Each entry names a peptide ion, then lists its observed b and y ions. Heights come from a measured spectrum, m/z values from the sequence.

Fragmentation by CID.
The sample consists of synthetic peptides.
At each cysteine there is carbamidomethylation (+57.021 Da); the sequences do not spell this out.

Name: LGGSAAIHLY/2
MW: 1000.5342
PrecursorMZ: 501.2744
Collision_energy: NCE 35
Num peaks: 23
171.113 28 b2+
182.081 23 y1+
228.134 13 b3+
295.165 21 y2+
315.166 24 b4+
344.195 10 y6++
354.195 9 b8++
386.203 33 b5+
387.711 10 y7++
410.737 44 b9++
416.222 13 y8++
432.224 81 y3+
444.732 9 y9++
457.241 39 b6+
545.308 81 y4+
570.325 31 b7+
616.345 100 y5+
687.382 79 y6+
707.383 27 b8+
774.414 20 y7+
820.468 30 b9+
831.436 86 y8+
888.457 66 y9+

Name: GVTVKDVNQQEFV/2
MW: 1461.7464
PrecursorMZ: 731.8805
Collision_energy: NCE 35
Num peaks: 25
258.145 3 b3+
265.155 11 y2+
357.213 7 b4+
394.197 4 y3+
471.256 1 b9++
485.308 8 b5+
522.256 13 y4+
535.285 3 b10++
553.777 3 y9++
600.335 67 b6+
603.312 5 y10++
650.314 13 y5+
653.836 11 y11++
673.341 100 b12++
699.404 55 b7+
703.370 5 y12++
764.357 15 y6+
813.446 13 b8+
863.426 3 y7+
941.505 21 b9+
978.453 8 y8+
1069.564 15 b10+
1106.548 5 y9+
1198.606 40 b11+
1205.616 1 y10+

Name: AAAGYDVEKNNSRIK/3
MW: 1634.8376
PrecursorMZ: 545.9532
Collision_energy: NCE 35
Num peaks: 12
214.119 2 b3+
430.259 4 y7++
434.203 1 b5+
494.780 2 y8++
503.330 2 y4+
601.828 15 y10++
683.360 19 y11++
711.870 64 y12++
731.416 1 y6+
745.373 1 b14++
747.389 100 y13++
782.908 7 y14++

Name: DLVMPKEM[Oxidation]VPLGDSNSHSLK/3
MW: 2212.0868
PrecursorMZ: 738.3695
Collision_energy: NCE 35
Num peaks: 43
229.118 8 b2+
328.187 17 b3+
347.229 2 y3+
386.701 5 y7++
444.215 1 y8++
459.227 6 b4+
472.725 8 y9++
480.730 4 b8++
484.288 2 y4+
529.267 4 y10++
530.264 4 b9++
556.280 2 b5+
571.320 4 y5+
577.794 90 y11++
578.791 15 b10++
627.328 5 y12++
635.333 3 b11++
663.843 2 b12++
685.363 6 y6+
700.846 19 y13++
721.357 6 b13++
764.873 1 b14++
765.367 2 y14++
772.395 8 y7+
813.417 3 b7+
821.894 1 b15++
829.414 8 y15++
865.410 2 b16++
877.941 100 y16++
887.422 9 y8+
933.940 10 b17++
943.461 77 y17++
944.443 60 y9+
960.453 11 b8+
977.456 4 b18++
992.995 45 y18++
1033.998 6 b19++
1057.527 9 y10+
1059.521 38 b9+
1154.580 29 y11+
1156.574 4 b10+
1269.658 2 b11+
1441.707 2 b13+

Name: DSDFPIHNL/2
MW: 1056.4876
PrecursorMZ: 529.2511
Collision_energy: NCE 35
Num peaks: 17
203.066 5 b2+
246.145 2 y2+
297.174 1 y5++
318.093 24 b3+
370.708 3 y6++
383.204 9 y3+
428.222 3 y7++
463.704 4 b8++
465.162 36 b4+
496.288 3 y4+
562.214 2 b5+
593.341 100 y5+
675.298 5 b6+
740.409 17 y6+
812.357 2 b7+
855.436 12 y7+
926.400 2 b8+

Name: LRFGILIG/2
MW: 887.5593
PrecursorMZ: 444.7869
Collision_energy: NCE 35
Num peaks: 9
189.123 8 y2+
270.192 2 b2+
302.207 3 y3+
350.729 7 b6++
407.271 100 b7++
417.261 1 b3+
587.366 5 b5+
619.381 3 y6+
700.450 33 b6+

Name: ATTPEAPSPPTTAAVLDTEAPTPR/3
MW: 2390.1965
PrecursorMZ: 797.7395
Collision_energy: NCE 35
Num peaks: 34
272.172 9 y2+
373.219 3 y3+
470.272 100 y4+
500.235 24 b5+
541.309 60 y5+
549.793 3 y10++
571.272 74 b6+
585.312 4 y11++
620.830 7 y12++
668.325 4 b7+
670.352 23 y6+
671.354 7 y13++
721.878 3 y14++
755.357 17 b8+
770.404 37 y15++
771.400 34 y7+
818.931 6 y16++
852.410 10 b9+
862.447 3 y17++
886.427 41 y8+
910.973 36 y18++
946.492 3 y19++
949.463 3 b10+
999.511 26 y9+
1011.013 3 y20++
1050.510 24 b11+
1059.539 9 y21++
1098.579 7 y10+
1110.063 3 y22++
1151.558 3 b12+
1169.616 3 y11+
1222.595 3 b13+
1293.632 6 b14+
1392.701 4 b15+